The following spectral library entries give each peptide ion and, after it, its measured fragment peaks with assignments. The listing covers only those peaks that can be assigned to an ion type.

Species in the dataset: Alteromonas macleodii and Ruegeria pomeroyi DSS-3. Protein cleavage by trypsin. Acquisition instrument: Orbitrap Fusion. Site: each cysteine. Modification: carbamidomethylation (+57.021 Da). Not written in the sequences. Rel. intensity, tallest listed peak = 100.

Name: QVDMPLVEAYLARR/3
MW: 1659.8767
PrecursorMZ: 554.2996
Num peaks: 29
175.119 30 y1+
183.149 19 int. PL-CO
200.139 18 a2+
210.124 7 b2-H2O+
211.107 9 b2-NH3+
211.144 15 int. PL
228.133 8 b2+
310.212 4 int. PLV
325.150 13 b3-H2O+
326.133 17 b3-NH3+
375.224 11 y6++
439.255 3 int. PLVE
439.745 6 y7++
456.189 7 b4-H2O+
489.280 15 y8++
498.316 4 y4-NH3+
545.821 14 y9++
548.296 34 precursor-H2O+++
585.838 6 y10-NH3++
594.348 100 y10++
659.867 33 y11++
666.328 5 b6-H2O+
678.404 4 y5+
717.381 41 y12++
732.415 5 y6-NH3+
749.447 6 y6+
878.484 5 y7+
960.532 6 y8-NH3+
977.558 3 y8+
Probability correct: 0.99

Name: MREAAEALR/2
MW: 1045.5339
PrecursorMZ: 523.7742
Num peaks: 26
157.134 17 int. AL-CO
158.092 29 y1-NH3+
173.092 6 int. EA-CO
175.119 100 y1+
185.128 10 int. AL
201.087 8 int. EA
271.122 45 b2-NH3+
271.175 12 y2-NH3+
288.149 14 b2+
288.203 5 y2+
359.240 33 y3+
389.195 6 a3+
400.164 11 b3-NH3+
417.193 6 b3+
449.740 15 y8-NH3++
458.255 8 y8++
471.202 6 b4-NH3+
488.283 15 y4+
514.768 7 precursor-H2O++
630.357 35 y6+
660.310 14 a6+
688.306 53 b6+
741.388 12 y7-H2O+
844.435 32 a8+
872.429 26 b8+
898.468 16 y8-NH3+
Probability correct: 0.99

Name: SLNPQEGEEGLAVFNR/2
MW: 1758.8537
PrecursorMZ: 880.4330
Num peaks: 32
173.128 50 a2+
175.119 27 y1+
198.123 13 int. PQ-CO
201.123 27 b2+
226.118 63 int. PQ
258.108 6 int. QE
272.136 5 y2-NH3+
289.161 15 y2+
315.166 16 b3+
340.160 7 int. NPQ
355.160 40 int. PQE
419.201 6 y3-NH3+
436.230 51 y3+
469.206 7 int. NPQE
535.298 27 y4+
541.222 12 int. PQEGE
606.335 38 y5+
665.822 8 y12-H2O++
666.315 6 y12-NH3++
714.348 10 y13-H2O++
714.841 26 y13-NH3++
719.419 10 y6+
723.353 91 y13++
776.440 50 y7+
905.483 38 y8+
1034.523 13 y9+
1091.547 100 y10+
1202.580 16 y11-H2O+
1220.588 84 y11+
1331.624 14 y12-NH3+
1348.642 16 y12+
1445.697 71 y13+
Probability correct: 0.99